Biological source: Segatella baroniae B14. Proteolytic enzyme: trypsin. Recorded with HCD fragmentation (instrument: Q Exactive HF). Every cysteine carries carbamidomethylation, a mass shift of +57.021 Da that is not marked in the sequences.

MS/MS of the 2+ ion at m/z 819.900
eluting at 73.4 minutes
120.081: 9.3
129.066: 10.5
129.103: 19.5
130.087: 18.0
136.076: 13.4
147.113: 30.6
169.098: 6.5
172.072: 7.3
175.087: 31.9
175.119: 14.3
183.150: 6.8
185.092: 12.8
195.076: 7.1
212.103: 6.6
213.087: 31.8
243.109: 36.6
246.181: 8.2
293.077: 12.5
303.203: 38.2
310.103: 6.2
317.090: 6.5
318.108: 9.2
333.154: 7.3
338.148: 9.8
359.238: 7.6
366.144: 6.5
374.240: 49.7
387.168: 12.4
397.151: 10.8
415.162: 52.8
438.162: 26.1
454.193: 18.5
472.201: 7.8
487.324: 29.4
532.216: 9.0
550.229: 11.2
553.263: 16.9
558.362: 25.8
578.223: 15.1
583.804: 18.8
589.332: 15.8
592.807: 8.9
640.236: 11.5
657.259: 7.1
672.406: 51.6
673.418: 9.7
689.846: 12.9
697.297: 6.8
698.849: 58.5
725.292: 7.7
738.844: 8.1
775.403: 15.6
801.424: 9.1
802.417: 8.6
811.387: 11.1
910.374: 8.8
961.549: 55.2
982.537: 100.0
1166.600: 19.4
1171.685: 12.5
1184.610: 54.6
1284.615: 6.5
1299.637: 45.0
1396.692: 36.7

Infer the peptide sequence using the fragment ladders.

The precursor at m/z 819.900 with charge 2+ has a neutral mass of 1637.785 Da.

Starting from water plus a proton (19.018), the y series reads from the C-terminus:
y1 147.113: +128.095 = K
y2 246.181: +99.068 = V
y3 303.203: +57.022 = G
y4 374.240: +71.037 = A
y5 487.324: +113.084 = L/I
y6 558.362: +71.038 = A
y7 672.406: +114.044 = N
y9 982.537: +310.131 = a gap, perhaps F + Y
y? 1184.610: +202.073 = a gap, perhaps A + M, or D + S
y? 1299.637: +115.027 = D
y? 1396.692: +97.055 = P
Mass difference, last y ion to MH+: 242.10 = a gap, perhaps N + Q

b ions: N-terminus first, starting mass one proton (1.007):
b? 129.066: +128.059 = a gap, perhaps Q, or A + G
b? 243.109: +114.043 = N
b? 657.259: +414.150 = an open gap

Partial sequence: [gap 128.059]NPD[gap 202.073][gap 310.131]NALAGVK. I and L are not distinguished.

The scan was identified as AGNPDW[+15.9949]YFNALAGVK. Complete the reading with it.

128.059: AG, 128.059 by calculation
202.073: W[+15.9949], 202.074 by calculation
310.131: YF, 310.132 by calculation
The whole peptide comes to 1637.784 Da, against 1637.785 measured.

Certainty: 90%
Peak labels: 120.081 is imm. F; 129.066 is b2; 129.103 is y1-H2O; 130.087 is y1-NH3; 136.076 is imm. Y; 147.113 is y1; 172.072 is internal GN; 185.092 is internal PD-CO; 212.103 is internal NP; 213.087 is internal PD; 243.109 is b3; 246.181 is y2; 303.203 is y3; 318.108 is internal DW[+15.9949]; 333.154 is internal FNA; 338.148 is internal W[+15.9949]Y-CO; 366.144 is internal W[+15.9949]Y; 374.240 is y4; 415.162 is internal PDW[+15.9949]; 438.162 is b5-NH3; 487.324 is y5; 558.362 is y6; 578.223 is internal PDW[+15.9949]Y; 592.807 is y10++; 640.236 is b6-NH3; 657.259 is b6; 672.406 is y7; 689.846 is y12-H2O++; 698.849 is y12++; 725.292 is internal PDW[+15.9949]YF; 811.387 is parent-NH3++; 982.537 is y9; 1184.610 is y10; 1299.637 is y11; 1396.692 is y12